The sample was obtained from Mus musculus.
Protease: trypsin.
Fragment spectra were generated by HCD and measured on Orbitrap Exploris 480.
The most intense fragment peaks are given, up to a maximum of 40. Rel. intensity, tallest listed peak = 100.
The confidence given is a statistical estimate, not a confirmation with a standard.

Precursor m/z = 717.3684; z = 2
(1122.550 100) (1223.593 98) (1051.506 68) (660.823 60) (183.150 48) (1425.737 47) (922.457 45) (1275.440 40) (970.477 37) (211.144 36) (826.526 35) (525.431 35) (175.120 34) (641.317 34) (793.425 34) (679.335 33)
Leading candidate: LPTAEENLEYVR (confidence 99%)
Mods: none
Intensity explained: 71%
Explained peaks: 175.12 (y1); 183.15 (a2); 211.14 (b2); 641.32 (b6); 660.82 (y11^2); 793.43 (y6); 922.46 (y7); 1051.51 (y8); 1122.55 (y9); 1223.59 (y10)